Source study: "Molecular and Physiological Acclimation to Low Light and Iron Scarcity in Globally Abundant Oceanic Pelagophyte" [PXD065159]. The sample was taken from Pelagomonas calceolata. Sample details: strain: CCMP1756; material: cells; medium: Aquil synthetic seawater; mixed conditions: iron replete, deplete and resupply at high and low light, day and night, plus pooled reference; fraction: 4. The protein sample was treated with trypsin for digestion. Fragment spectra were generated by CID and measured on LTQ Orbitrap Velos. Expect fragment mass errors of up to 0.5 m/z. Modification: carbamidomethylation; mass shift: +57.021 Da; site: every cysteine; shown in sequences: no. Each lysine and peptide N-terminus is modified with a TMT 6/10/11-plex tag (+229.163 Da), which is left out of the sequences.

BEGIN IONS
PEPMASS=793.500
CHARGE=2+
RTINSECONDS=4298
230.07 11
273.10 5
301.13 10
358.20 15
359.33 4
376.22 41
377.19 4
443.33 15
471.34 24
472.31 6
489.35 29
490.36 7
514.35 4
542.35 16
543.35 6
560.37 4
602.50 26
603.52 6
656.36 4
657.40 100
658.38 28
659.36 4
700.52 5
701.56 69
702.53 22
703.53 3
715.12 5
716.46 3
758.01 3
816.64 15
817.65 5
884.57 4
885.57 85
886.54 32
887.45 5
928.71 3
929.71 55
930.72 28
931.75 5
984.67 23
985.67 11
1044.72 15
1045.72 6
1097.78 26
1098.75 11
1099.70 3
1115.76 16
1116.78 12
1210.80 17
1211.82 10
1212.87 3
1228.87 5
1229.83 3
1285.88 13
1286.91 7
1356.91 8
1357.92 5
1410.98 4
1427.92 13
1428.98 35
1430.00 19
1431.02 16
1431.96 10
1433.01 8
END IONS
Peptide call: AGLADLDVLLK
Confidence: secure
Backbone bonds with an ion: 10 of 10; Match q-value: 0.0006; From protein: Uncharacterized protein (PCAL00307_LOCUS8418, A0A7S3ZT03); Precursor neutral mass: 1584.985 Da
Peak assignments:
y1: 376.22
y2: 489.35
y3: 602.50
y4: 701.56
y5: 816.64
y6: 929.71
y7: 1044.72
y8: 1115.76
y9: 1228.87
y10: 1285.88
b1: 301.13
b2: 358.20
b3: 471.34
b4: 542.35
b5: 657.40
b7: 885.57
b8: 984.67
b10: 1210.80
a3: 443.33
b9 or y8-H2O: 1097.78
y1 isotope: 377.19
y2 isotope: 490.36
b4 isotope: 543.35
y3 isotope: 603.52
b5 isotope: 658.38
y4 isotope: 702.53
y5 isotope: 817.65
b7 isotope: 886.54
y6 isotope: 930.72
b8 isotope: 985.67
y7 isotope: 1045.72
y8 isotope: 1116.78
y9 isotope: 1229.83
y10 isotope: 1286.91